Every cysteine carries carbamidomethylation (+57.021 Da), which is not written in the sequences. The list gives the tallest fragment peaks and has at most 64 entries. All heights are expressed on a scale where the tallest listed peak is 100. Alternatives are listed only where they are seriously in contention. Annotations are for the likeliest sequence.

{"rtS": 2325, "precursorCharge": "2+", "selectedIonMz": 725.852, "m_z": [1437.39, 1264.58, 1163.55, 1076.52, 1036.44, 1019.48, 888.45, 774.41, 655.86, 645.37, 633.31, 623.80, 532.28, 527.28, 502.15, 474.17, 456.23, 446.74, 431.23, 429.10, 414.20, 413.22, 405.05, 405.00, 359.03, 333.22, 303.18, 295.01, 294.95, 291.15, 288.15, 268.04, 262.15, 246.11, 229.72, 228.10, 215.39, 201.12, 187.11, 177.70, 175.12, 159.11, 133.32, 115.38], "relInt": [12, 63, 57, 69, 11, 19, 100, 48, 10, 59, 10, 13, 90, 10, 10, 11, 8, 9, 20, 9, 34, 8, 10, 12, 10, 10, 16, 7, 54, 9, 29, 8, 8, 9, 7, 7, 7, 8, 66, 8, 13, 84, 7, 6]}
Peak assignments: y1 at 175.12 | y2 at 303.18 | y3 at 431.23 | y4 at 532.28 | y5 at 645.37 | y6 at 774.41 | y7 at 888.45 | y8 at 1019.48 | y9 at 1076.52 | y10 at 1163.55 | y11 at 1264.58 | b2 at 187.11 | b3 at 288.15 | y11-H2O²⁺ at 623.80 | b5-H2O at 414.20 | a2 at 159.11 | int VT at 201.12 | int TSG-H2O at 228.10 | int TSG at 246.11
Top hit: SVTSGMNQ[Deamidated]LTQQR
Conf.: 95%
Calculated mass: 1449.6882 Da
Matched intensity: 75%
Taxon: Homo sapiens

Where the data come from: The sample under study is from Homo sapiens. The data were collected using HCD fragmentation.